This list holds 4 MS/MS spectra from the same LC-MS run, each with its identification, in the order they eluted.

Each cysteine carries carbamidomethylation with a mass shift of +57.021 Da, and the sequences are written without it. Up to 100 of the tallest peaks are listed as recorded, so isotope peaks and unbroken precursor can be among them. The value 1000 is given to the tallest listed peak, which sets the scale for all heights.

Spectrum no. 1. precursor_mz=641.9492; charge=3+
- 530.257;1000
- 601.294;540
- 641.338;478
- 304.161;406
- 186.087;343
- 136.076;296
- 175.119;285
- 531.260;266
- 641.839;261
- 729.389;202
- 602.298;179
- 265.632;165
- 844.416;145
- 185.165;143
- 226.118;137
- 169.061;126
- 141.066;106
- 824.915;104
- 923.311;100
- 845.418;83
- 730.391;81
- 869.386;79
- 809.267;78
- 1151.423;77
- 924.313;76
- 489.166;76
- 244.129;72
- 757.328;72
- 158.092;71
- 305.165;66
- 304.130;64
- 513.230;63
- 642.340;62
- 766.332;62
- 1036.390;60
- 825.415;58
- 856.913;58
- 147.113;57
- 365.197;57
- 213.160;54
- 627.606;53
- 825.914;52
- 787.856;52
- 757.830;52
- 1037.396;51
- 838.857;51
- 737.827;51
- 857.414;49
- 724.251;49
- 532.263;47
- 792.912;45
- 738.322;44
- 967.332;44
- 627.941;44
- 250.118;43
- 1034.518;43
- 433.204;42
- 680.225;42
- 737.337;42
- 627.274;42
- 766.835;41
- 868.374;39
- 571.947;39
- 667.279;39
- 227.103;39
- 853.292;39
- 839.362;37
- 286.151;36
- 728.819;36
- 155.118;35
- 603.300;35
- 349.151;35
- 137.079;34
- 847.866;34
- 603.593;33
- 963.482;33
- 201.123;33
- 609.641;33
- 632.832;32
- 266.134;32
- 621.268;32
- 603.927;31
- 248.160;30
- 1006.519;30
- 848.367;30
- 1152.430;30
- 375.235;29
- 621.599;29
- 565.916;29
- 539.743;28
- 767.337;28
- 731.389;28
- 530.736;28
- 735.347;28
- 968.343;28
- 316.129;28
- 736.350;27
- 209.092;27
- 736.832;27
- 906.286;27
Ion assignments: immonium Y at 136.076; immonium Y isotope at 137.079; a2 at 158.092; b2-NH3 at 169.061; y1 at 175.119; b2 at 186.087; int. PE-H2O at 209.092; int. PE at 227.103; int. DK at 244.129; y4++ at 265.632; y4++ isotope at 266.134; y2-H2O at 286.151; y2 at 304.161; y2 isotope at 305.165; b3 at 349.151; y6++ at 365.197; y3 at 433.204; y4-NH3 at 513.230; y4 at 530.257; y4 isotope at 531.260; y4 2nd isotope at 532.263; y5 at 601.294; y5 isotope at 602.298; y5 2nd isotope at 603.300; y12-H2O++ at 728.819; y6 at 729.389; y6 isotope at 730.391; y6 2nd isotope at 731.389; y12++ at 737.827; y12++ isotope at 738.322; y7 at 844.416; y7 isotope at 845.418; b7 at 853.292; b8 at 967.332; b8 isotope at 968.343
Rank 1: ANYTSYENIDKAPEER and an aluminium ion in place of three protons (+23.958 Da), position not fixed by the fragments - 90%

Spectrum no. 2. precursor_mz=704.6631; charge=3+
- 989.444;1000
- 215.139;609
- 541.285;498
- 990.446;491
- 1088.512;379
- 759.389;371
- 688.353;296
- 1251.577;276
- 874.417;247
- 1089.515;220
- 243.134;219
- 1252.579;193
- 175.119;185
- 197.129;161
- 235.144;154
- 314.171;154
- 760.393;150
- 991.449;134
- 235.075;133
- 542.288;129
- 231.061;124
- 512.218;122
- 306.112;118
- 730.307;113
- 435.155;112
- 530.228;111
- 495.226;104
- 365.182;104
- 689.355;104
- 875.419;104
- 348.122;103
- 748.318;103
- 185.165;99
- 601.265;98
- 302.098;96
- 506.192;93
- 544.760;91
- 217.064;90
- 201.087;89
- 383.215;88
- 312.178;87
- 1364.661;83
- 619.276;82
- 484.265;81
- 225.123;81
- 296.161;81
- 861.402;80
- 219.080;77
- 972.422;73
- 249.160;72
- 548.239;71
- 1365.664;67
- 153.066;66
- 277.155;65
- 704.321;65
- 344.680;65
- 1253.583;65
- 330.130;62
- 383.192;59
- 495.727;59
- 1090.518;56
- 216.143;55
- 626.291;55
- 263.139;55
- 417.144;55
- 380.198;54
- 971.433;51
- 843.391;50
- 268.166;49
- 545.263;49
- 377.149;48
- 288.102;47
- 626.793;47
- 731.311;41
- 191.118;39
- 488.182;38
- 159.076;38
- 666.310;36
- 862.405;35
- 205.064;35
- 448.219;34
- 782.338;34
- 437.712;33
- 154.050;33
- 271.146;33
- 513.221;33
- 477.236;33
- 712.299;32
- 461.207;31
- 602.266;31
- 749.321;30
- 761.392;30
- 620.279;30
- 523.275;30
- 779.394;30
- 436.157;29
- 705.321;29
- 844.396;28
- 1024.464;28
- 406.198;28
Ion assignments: int. AS at 159.076; y1 at 175.119; int. AE at 201.087; a2 at 215.139; a2 isotope at 216.143; int. SM[Oxidation]-H2O at 217.064; int. M[Oxidation]A at 219.080; b2-H2O at 225.123; int. N[Deamidated]D at 231.061; int. SM[Oxidation] at 235.075; int. YV-CO at 235.144; b2 at 243.134; int. IY-CO at 249.160; int. YV at 263.139; y5++ at 271.146; int. IY at 277.155; int. ASM[Oxidation]-H2O at 288.102; b3-H2O at 296.161; int. N[Deamidated]DA at 302.098; int. ASM[Oxidation] at 306.112; y2 at 312.178; b3 at 314.171; int. VN[Deamidated]D at 330.130; y6++ at 344.680; int. M[Oxidation]AE at 348.122; int. ASM[Oxidation]A at 377.149; y7++ at 380.198; b4-H2O at 383.192; y3 at 383.215; int. EIY at 406.198; int. SM[Oxidation]AE at 435.155; int. SM[Oxidation]AE isotope at 436.157; y8++ at 437.712; int. M[Oxidation]AEI at 461.207; int. AEIY at 477.236; y4 at 484.265; y9++ at 495.226; y9++ isotope at 495.727; y5-H2O at 523.275; b5-H2O at 530.228; y5 at 541.285; y5 isotope at 542.288; y10++ at 544.760; y10++ isotope at 545.263; b5 at 548.239; b6-H2O at 601.265; b6-H2O isotope at 602.266; b6 at 619.276; b6 isotope at 620.279; y11++ at 626.291; y11++ isotope at 626.793; y6 at 688.353; y6 isotope at 689.355; b7-H2O at 730.307; b7-H2O isotope at 731.311; b7 at 748.318; b7 isotope at 749.321; y7 at 759.389; y7 isotope at 760.393; y7 2nd isotope at 761.392; b8-H2O at 843.391; b8-H2O isotope at 844.396; b8 at 861.402; b8 isotope at 862.405; y8 at 874.417; y8 isotope at 875.419; y9-H2O at 971.433; y9-NH3 at 972.422; y9 at 989.444; y9 isotope at 990.446; y9 2nd isotope at 991.449; b9 at 1024.464; y10 at 1088.512; y10 isotope at 1089.515; y10 2nd isotope at 1090.518; y11 at 1251.577; y11 isotope at 1252.579; y11 2nd isotope at 1253.583; y12 at 1364.661; y12 isotope at 1365.664
Rank 1: ELASM[Oxidation]AEIYVN[Deamidated]DAFGTAHR - 99%
Explained intensity: 89%

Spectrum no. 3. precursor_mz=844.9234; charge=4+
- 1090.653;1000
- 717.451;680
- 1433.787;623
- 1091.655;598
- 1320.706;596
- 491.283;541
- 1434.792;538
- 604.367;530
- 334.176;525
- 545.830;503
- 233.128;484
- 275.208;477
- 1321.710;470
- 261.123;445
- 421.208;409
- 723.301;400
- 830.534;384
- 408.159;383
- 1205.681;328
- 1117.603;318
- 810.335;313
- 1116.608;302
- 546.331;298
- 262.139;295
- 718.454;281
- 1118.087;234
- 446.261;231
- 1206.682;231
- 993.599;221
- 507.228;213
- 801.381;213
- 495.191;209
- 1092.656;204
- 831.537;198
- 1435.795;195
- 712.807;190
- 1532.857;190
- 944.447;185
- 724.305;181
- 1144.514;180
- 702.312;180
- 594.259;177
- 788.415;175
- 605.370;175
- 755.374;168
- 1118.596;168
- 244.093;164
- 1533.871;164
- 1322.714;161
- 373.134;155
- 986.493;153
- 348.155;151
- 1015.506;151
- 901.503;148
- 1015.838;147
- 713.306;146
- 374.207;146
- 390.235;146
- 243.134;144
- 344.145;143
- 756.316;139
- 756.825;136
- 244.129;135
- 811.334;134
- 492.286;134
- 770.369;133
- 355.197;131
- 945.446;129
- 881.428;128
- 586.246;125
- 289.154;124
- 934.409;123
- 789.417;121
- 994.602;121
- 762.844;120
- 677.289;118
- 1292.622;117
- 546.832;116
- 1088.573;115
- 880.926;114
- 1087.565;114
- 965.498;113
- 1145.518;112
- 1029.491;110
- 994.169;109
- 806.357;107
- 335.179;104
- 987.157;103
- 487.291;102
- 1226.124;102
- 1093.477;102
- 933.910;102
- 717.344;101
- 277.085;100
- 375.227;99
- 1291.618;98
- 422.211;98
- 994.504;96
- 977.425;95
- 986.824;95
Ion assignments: y2 at 275.208; b3 at 334.176; b3 isotope at 335.179; int. IDD at 344.145; int. PYI at 374.207; y3 at 390.235; b4 at 421.208; b4 isotope at 422.211; int. PYIL at 487.291; y4 at 491.283; y4 isotope at 492.286; y9++ at 545.830; y9++ isotope at 546.331; y9++ 2nd isotope at 546.832; y5 at 604.367; y5 isotope at 605.370; y6 at 717.451; y6 isotope at 718.454; y7 at 830.534; y7 isotope at 831.537; y8 at 993.599; y8 isotope at 994.602; y9 at 1090.653; y9 isotope at 1091.655; y9 2nd isotope at 1092.656; y10 at 1205.681; y10 isotope at 1206.682; y11 at 1320.706; y11 isotope at 1321.710; y11 2nd isotope at 1322.714; y12 at 1433.787; y12 isotope at 1434.792; y12 2nd isotope at 1435.795; y13 at 1532.857; y13 isotope at 1533.871
Rank 1: GYISHYMVTDSEKMEAVIDDPYILITDKK at M+2 - 98%
Explained intensity: 52%

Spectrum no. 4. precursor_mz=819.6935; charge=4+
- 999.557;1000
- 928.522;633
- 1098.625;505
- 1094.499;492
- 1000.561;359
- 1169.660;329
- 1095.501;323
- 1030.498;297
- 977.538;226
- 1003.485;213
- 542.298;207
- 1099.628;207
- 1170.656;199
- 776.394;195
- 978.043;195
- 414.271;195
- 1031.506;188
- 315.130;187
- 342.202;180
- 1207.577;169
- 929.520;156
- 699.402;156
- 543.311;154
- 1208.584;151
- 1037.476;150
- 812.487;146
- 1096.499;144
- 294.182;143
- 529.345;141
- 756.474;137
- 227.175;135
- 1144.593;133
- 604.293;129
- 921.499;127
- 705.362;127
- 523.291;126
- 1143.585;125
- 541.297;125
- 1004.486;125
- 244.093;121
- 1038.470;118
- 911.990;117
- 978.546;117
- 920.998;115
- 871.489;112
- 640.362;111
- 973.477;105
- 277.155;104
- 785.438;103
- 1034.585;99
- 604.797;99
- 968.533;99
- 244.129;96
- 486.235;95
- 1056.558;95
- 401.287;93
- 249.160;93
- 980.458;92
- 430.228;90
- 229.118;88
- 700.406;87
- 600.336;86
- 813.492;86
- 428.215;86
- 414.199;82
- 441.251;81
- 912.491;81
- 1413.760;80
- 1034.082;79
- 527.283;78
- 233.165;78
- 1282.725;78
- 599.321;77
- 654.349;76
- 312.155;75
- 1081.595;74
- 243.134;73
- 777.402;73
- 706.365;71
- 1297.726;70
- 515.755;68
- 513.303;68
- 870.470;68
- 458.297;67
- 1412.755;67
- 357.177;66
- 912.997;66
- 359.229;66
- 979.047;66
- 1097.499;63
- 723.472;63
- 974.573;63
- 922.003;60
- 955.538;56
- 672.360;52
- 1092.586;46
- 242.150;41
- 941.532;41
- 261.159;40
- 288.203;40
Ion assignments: y2-NH3 at 277.155; y2 at 294.182; int. VIE at 342.202; b4 at 430.228; y3 at 441.251; y4 at 542.298; b5 at 543.311; b6 at 600.336; y11++ at 604.293; y11++ isotope at 604.797; b7 at 699.402; b7 isotope at 700.406; y5 at 705.362; y5 isotope at 706.365; y6 at 776.394; y6 isotope at 777.402; b8 at 812.487; b8 isotope at 813.492; b16++ at 870.470; b17-H2O++ at 911.990; b17-H2O++ isotope at 912.491; b17-H2O++ 2nd isotope at 912.997; b17++ at 920.998; b17++ isotope at 921.499; b17++ 2nd isotope at 922.003; b9 at 941.532; b18-H2O++ at 968.533; y9-CH4SO at 973.477; b18++ at 977.538; b18++ isotope at 978.043; b18++ 2nd isotope at 978.546; b18++ 3rd isotope at 979.047; y8 at 980.458; y10-CH4SO at 1030.498; y10-CH4SO isotope at 1031.506; b19++ at 1034.082; b19++ isotope at 1034.585; y9 at 1037.476; b10 at 1056.558; y10 at 1094.499; y10 isotope at 1095.501; y10 2nd isotope at 1096.499; y10 3rd isotope at 1097.499; y11-CH4SO at 1143.585; y11-CH4SO isotope at 1144.593; y11 at 1207.577; y11 isotope at 1208.584; b12 at 1282.725; y26-H2O++ at 1413.760
Rank 1: VSDKIGVIEN[Deamidated]LIDKVDTLIIGGGM[Oxidation]AYTFFK at M+2 - 90%
Explained intensity: 47%

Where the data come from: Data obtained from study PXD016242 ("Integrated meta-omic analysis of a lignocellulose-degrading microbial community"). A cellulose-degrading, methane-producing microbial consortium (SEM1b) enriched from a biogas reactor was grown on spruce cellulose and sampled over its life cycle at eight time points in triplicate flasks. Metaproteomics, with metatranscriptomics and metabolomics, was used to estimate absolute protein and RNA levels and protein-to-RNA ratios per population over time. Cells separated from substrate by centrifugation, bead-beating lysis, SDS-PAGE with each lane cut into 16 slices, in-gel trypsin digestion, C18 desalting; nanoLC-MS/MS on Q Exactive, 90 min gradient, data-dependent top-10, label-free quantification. Sample details: organism: SEM1b microbial consortium (Ruminiclostridium thermocellum, Coprothermobacter proteolyticus, Methanothermobacter thermautotrophicus and others); material: cells from culture; medium: spruce cellulose medium; time: 23 h. Protease: trypsin. Fragmentation by HCD; spectra measured on Q Exactive.